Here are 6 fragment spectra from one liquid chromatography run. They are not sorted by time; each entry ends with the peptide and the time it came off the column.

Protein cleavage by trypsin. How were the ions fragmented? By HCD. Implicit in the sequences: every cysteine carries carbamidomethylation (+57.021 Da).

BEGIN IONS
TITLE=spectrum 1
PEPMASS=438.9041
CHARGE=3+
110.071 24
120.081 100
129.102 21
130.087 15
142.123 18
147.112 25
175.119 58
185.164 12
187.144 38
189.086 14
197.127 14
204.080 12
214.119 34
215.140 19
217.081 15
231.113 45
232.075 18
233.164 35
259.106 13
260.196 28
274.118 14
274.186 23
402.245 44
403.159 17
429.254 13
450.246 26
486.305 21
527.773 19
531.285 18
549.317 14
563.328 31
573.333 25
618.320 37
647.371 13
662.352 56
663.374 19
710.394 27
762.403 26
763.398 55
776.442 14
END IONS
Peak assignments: y(1) 175.119; y(4) 486.305; y(5) 573.333; y(6) 710.394; y(9)²⁺ 527.773; a(2) 233.164; H immonium 110.071; F immonium 120.081
Best match: FICAIHSPTLR
Probability correct: 99%
Recorded at 67.2 min

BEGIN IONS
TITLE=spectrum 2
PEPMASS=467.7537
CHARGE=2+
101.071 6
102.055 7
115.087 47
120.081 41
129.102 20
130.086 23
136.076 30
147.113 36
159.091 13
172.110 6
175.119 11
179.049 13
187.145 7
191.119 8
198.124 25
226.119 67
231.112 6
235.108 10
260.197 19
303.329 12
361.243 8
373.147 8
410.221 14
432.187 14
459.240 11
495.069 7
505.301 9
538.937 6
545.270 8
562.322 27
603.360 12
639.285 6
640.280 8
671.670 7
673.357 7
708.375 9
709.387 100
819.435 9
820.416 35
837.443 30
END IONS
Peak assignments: y(1) 147.113; y(2) 260.197; y(3) 361.243; y(5) 505.301; y(6) 562.322; y(7) 709.387; y(8) 837.443; b(2) 226.119; y(1)-H2O 129.102; y(1)-NH3 130.086; y(8)-H2O 819.435; y(8)-NH3 820.416; y(8)-H2O²⁺ 410.221; a(2) 198.124; precursor-NH3²⁺ 459.240; Q immonium 101.071; F immonium 120.081
Best match: PQFGGSTIK
Probability correct: 99%
Recorded at 101.5 min

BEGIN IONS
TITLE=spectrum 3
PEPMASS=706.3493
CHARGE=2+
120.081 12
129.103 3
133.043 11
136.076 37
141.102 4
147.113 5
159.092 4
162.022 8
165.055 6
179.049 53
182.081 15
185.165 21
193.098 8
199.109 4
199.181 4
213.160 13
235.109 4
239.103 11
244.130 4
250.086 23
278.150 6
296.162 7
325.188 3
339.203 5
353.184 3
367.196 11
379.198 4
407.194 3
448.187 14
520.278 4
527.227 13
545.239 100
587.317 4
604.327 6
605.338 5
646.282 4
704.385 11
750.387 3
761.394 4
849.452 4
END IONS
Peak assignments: y(1) 179.049; y(2) 250.086; y(4) 448.187; y(5) 545.239; y(6) 646.282; b(2) 213.160; b(5) 520.278; y(5)-H2O 527.227; b(8)-H2O 849.452; a(2) 185.165; internal-TP 199.109; internal-SGV 244.130; internal-TPP-H2O 278.150; internal-TPP 296.162; internal-PPTA 367.196; internal-VYSG 407.194; F immonium 120.081; C(cam) immonium 133.043; Y immonium 136.076
Best match: LVYSGVFTPPTAC
Probability correct: 99%
Recorded at 113.4 min

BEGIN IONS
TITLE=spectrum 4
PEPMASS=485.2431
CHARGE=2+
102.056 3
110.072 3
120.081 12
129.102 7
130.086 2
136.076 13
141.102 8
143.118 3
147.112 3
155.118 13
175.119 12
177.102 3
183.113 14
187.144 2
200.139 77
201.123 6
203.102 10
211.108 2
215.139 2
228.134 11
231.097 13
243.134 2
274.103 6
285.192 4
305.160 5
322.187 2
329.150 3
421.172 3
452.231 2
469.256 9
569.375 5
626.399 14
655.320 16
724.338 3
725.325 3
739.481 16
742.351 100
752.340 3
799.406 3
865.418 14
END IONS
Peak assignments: y(1) 175.119; y(2) 322.187; y(3) 469.256; y(5) 655.320; y(6) 742.351; b(2) 228.134; y(2)-NH3 305.160; y(3)-NH3 452.231; y(6)-H2O 724.338; y(6)-NH3 725.325; b(2)-NH3 211.108; a(2) 200.139; internal-IS-H2O 183.113; internal-IS 201.123; internal-SGE 274.103; internal-SGEF 421.172; E immonium 102.056; F immonium 120.081
Best match: NISGEFFR
Probability correct: 99%
Recorded at 74.7 min

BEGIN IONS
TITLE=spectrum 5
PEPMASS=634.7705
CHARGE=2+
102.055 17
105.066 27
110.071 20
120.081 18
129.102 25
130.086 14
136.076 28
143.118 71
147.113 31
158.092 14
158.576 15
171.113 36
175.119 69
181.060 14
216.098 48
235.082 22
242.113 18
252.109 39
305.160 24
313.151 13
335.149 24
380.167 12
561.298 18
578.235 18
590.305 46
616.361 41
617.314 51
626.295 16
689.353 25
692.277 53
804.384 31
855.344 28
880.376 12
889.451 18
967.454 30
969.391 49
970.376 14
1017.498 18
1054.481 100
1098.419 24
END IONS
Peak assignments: y(1) 175.119; y(2) 335.149; y(4) 578.235; y(5) 692.277; y(6) 855.344; y(7) 969.391; y(8) 1098.419; b(2) 171.113; y(1)-NH3 158.092; a(2) 143.118; E immonium 102.055; Y immonium 136.076
Best match: GLENYNNECR
Probability correct: 99%
Recorded at 41.1 min

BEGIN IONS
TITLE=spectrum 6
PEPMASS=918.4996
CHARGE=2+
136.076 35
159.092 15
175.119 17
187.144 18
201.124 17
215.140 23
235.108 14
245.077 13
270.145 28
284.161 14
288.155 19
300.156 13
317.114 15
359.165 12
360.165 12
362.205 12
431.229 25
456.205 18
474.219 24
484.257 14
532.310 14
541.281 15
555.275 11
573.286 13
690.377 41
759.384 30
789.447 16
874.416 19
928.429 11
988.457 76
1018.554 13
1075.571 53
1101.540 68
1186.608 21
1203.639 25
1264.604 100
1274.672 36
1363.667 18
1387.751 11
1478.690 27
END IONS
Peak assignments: y(3) 362.205; y(5) 532.310; y(7) 690.377; y(8) 789.447; y(11) 1018.554; y(12) 1075.571; y(14) 1274.672; y(15) 1387.751; b(2) 215.140; b(13) 1203.639; b(3)-H2O 284.161; b(4)-H2O 431.229; b(13)-NH3 1186.608; a(2) 187.144
Best match: TLSFLAQGGTAVGTGLNTK
Probability correct: 99%
Recorded at 96.8 min